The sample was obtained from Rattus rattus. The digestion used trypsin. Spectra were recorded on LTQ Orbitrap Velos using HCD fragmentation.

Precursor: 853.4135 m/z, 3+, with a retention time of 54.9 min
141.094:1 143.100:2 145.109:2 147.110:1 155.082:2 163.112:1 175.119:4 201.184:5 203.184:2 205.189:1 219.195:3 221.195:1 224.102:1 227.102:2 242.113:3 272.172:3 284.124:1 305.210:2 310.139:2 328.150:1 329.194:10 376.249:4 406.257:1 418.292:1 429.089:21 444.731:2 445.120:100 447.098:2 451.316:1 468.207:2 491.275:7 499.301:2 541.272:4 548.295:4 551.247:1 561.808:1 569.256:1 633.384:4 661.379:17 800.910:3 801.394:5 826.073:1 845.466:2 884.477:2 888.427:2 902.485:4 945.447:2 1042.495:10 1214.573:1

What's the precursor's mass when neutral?
With 1.00728 as the proton mass, (m/z − 1.00728) × 3 = 2557.219 Da.

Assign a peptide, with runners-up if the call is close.
- (itraq8)-AN(deam)GLPSGPETASEPGSPYPDGPR (99%)

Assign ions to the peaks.
y1 (175.119); int. PSG-H2O (224.102); int. PSG (242.113); y2 (272.172); int. GPE (284.124); whole tag (305.210); int. PET-H2O (310.139); int. PET (328.150); y3 (329.194); b1 (376.249); int. PSGPE (468.207); b2 (491.275); y5 (541.272); b3 (548.295); int. PSGPET (569.256); a4 (633.384); b4 (661.379); y7 (801.394); b6 (845.466); b7-H2O (884.477); y8 (888.427); b7 (902.485); y9 (945.447); y10 (1042.495)

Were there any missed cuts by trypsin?
The peptide contains none.

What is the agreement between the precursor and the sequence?
Using the theoretical m/z of 853.4153, one obtains an error of -2.1 ppm.

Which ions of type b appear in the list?
b1, b2, b3, b4, b6 and b7.